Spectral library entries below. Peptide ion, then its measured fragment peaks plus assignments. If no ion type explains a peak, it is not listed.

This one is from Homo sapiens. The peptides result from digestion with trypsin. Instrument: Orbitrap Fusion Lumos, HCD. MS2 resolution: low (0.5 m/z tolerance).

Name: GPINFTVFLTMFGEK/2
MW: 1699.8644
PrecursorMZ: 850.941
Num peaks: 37
147.21 8 y1
155.17 78 b2
240.26 25 a3
250.18 18 b3-18
268.22 25 b3
333.21 27 y3
354.26 7 a4
365.25 14 b4-17
382.25 26 b4
462.28 8 y4-18
480.32 57 y4
481.28 12 y4+i
501.29 14 a5
512.31 13 b5-17
529.41 16 b5
611.38 41 y5
694.42 12 y6-18
711.46 7 b7-18
712.40 57 y6
713.34 17 y6+i
825.50 36 y7
826.43 15 y7+i
954.53 7 y8-18
972.54 100 y8
973.53 47 y8+i
1071.60 56 y9
1072.60 33 y9+i
1154.61 7 y10-18
1172.70 97 y10
1173.63 58 y10+i
1319.73 45 y11
1320.72 32 y11+i
1416.78 10 y12-17
1433.79 56 y12
1434.80 51 y12+i
1546.87 10 y13
1547.81 10 y13+i
Confidence: confident